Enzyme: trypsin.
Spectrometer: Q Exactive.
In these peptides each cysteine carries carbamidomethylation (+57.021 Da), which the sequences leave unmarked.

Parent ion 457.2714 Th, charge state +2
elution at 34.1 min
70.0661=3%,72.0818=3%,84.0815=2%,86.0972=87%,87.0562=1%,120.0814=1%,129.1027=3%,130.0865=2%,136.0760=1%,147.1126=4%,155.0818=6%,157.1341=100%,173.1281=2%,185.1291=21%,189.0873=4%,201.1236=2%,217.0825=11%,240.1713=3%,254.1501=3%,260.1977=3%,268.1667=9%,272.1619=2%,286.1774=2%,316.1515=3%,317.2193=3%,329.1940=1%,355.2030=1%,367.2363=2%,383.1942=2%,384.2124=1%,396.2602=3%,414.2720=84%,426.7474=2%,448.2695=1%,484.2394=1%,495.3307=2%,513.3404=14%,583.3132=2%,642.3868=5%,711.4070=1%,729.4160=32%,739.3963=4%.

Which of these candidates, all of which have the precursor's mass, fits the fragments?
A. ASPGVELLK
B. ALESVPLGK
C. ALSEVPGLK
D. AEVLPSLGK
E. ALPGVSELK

Candidate C. b and y ions with a match: 2 for A, 6 for B, 9 for C, 2 for D and 4 for E.

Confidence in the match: 99%
Interpreted peaks: imm(P) = 70.0661 | imm(V) = 72.0818 | imm(K-NH3) = 84.0815 | imm(L/I) = 86.0972 | y1-H2O = 129.1027 | y1-NH3 = 130.0865 | y1 = 147.1126 | internal-PG = 155.0818 | a2 = 157.1341 | internal-LS-CO = 173.1281 | b2 = 185.1291 | internal-SE-CO = 189.0873 | internal-LS = 201.1236 | internal-SE = 217.0825 | b3-H2O = 254.1501 | y2 = 260.1977 | internal-PGL = 268.1667 | b3 = 272.1619 | internal-SEV = 316.1515 | y3 = 317.2193 | internal-VPGL = 367.2363 | b4-H2O = 383.1942 | y4-H2O = 396.2602 | y4 = 414.2720 | p-H2O 2+ = 448.2695 | y5 = 513.3404 | y6 = 642.3868 | y7-H2O = 711.4070 | y7 = 729.4160